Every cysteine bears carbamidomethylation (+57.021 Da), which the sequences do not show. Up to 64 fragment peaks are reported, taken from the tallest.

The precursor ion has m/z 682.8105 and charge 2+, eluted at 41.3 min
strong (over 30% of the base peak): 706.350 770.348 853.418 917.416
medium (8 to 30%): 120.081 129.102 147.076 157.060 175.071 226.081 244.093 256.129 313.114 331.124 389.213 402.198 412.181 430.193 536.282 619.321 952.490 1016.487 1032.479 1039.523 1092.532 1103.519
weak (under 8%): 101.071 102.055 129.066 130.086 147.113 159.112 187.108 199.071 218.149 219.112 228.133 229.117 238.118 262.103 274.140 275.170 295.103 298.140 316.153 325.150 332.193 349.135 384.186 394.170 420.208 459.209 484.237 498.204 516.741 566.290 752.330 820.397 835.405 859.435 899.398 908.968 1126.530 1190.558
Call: SSSSVFSM[+15.9949]FGGGAK
Assignment confidence: 0.99
Calculated monoisotopic mass: 1363.6078 Da
Mass error: -1.0 ppm
Share of listed intensity explained: 79%
Bonds covered: 11 of 13
From protein: RanBD1 domain-containing protein (SMACR_01879, A0A8S8ZYP0)
Position in protein: 33-46
Cleavage: one end was not made by the enzyme
Order not shown by the fragments: S7-M8
Matched peaks: 101.071 = GA-CO internal, 120.081 = imm F, 129.066 = GA internal, 129.102 = y1-H2O, 130.086 = y1-NH3, 147.076 = a2, 147.113 = y1, 157.060 = b2-H2O, 159.112 = SV-CO internal, 175.071 = b2, 187.108 = SV internal, 218.149 = y2, 244.093 = b3-H2O, 256.129 = SSV-H2O internal, 262.103 = b3, 274.140 = SSV internal, 275.170 = y3, 331.124 = b4-H2O, 332.193 = y4, 349.135 = b4, 389.213 = y5, 430.193 = b5-H2O, 459.209 = y9^2+, 536.282 = y6, 619.321 = y7-CH4SO, 706.350 = y8-CH4SO, 752.330 = y8-H2O, 770.348 = y8, 853.418 = y9-CH4SO, 899.398 = y9-H2O, 917.416 = y9, 952.490 = y10-CH4SO, 1016.487 = y10, 1039.523 = y11-CH4SO, 1103.519 = y11, 1190.558 = y12

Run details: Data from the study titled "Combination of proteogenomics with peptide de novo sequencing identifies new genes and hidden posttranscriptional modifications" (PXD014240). This one is from Sordaria macrospora. Sample conditions: strain: R19027 (wild type); genotype: wild type; genome: PRJNA391581; material: mycelium; time: 7 days; medium: BMM liquid medium; method: trypsin digestion, pH 8. Protease used: trypsin.